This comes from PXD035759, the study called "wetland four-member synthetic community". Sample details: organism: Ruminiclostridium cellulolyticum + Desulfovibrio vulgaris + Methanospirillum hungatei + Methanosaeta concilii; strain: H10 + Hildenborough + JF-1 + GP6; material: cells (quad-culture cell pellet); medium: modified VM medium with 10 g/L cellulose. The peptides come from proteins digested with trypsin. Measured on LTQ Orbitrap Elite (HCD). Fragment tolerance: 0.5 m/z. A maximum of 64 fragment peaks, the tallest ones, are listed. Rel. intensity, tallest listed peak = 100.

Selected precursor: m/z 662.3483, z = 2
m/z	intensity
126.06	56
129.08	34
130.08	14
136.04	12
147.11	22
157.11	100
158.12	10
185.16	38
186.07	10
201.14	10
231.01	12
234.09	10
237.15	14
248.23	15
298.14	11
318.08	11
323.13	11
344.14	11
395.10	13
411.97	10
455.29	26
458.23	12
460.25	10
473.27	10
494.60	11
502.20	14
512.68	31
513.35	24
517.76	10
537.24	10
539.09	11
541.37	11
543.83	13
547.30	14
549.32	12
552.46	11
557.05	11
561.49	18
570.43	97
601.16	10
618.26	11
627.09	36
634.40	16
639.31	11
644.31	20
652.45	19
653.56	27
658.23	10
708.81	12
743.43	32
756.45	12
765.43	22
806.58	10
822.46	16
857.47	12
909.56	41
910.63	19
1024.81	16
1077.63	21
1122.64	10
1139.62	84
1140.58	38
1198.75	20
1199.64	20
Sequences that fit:
* ALDDSGLTRFTK (99%)
Modifications: none | Formula: C57H94N16O20 | Explained intensity: 55% | Cleavages seen: 9 of 11 | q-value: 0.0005 | Source protein: ABC transporter related (Ccel_3262, B8I0Z5) | Residues: 248-259 | Organism: Ruminiclostridium cellulolyticum
Ion assignments:
157.11  a2
570.43  y10^2
1139.62  y10
909.56  y8
185.16  b2
1140.58  y10 13C
627.09  y11^2
129.08  y1-H2O
512.68  y9^2
653.56  p-H2O^2
455.29  y8^2
765.43  y6
147.11  y1
644.31  a7
652.45  y5
910.63  y8 13C
634.40  y5-H2O
822.46  y7
248.23  y2
502.20  b5
411.97  y7^2